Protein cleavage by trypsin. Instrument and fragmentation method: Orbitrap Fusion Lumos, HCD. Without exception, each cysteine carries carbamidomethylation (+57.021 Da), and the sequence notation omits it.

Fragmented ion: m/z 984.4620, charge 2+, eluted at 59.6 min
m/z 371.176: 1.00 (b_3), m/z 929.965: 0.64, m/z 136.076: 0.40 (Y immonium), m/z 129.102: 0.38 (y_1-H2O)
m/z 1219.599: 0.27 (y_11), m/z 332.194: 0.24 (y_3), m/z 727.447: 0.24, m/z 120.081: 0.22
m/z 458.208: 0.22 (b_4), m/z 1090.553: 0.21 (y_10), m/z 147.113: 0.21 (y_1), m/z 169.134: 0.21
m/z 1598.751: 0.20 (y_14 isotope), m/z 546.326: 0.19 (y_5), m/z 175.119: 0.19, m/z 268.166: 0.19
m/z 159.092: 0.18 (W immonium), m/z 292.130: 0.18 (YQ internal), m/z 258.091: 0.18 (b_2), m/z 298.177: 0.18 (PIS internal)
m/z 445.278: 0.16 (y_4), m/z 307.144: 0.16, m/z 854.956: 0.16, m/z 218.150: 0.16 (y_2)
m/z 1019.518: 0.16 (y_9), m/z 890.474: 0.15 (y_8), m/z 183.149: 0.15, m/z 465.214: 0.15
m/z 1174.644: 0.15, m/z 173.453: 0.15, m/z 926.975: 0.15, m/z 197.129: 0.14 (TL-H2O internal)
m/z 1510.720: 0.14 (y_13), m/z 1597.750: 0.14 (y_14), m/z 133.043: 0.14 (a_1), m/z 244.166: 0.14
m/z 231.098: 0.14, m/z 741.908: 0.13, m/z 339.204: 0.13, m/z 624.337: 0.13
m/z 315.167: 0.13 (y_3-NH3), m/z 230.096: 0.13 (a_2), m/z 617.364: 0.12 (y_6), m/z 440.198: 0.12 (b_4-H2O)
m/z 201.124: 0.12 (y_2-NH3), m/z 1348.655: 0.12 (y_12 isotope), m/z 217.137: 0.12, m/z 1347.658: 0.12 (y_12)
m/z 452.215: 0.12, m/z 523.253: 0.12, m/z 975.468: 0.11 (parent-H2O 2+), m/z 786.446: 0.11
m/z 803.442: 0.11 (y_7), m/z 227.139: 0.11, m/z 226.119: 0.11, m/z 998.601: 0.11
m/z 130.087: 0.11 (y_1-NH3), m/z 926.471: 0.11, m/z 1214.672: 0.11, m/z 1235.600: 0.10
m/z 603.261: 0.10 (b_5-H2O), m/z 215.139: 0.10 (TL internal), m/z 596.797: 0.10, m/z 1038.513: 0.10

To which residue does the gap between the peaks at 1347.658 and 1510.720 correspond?
The gap is 163.062, which matches tyrosine (Y), residue mass 163.063.

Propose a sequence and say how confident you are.
CPISYQEAESWATLNAK (confidence 99%)